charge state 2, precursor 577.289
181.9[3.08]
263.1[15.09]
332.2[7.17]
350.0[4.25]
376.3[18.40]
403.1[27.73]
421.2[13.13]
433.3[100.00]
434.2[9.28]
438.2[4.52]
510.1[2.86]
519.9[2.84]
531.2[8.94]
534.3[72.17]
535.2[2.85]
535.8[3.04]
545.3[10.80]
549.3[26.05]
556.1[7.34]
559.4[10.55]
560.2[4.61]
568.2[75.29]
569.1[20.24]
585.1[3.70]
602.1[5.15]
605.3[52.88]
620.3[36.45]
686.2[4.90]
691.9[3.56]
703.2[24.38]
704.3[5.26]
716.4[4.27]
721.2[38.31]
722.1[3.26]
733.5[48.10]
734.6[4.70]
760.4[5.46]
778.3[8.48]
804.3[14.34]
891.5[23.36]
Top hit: DM(ox)SAQATGK(tmt)
Estimated confidence: confident
Competing matches: none found
Formula: C43[13C]4H81N12[15N]O18S
Calculated mass: 1152.5648 Da
Backbone bonds with an ion: 8 of 8
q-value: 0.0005
Taxon: Mus musculus
Identified fragments:
263.1 → b_2
332.2 → b_3-H2O
350.0 → b_3
376.3 → y_1
403.1 → b_4-H2O
421.2 → b_4
433.3 → y_2
434.2 → y_2 M+1
519.9 → y_8 2+
531.2 → b_5-H2O
534.3 → y_3
535.2 → y_3 M+1
549.3 → b_5
568.2 → parent-H2O 2+
602.1 → b_6-H2O
605.3 → y_4
620.3 → b_6
703.2 → b_7-H2O
716.4 → y_5-NH3
721.2 → b_7
722.1 → b_7 M+1
733.5 → y_5
734.6 → y_5 M+1
760.4 → b_8-H2O
778.3 → b_8
804.3 → y_6
891.5 → y_7

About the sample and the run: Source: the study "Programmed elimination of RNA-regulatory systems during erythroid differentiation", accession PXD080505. The study's record names Homo sapiens and Mus musculus. Sample details: material: sorted blood reticulocytes; method: TMT multiplexed, SPS-MS3 with FAIMS; fraction: BPRP fraction 05. Digestion: trypsin. Fragmentation was done with CID. Low-resolution MS/MS; allow 0.5 m/z on fragment masses.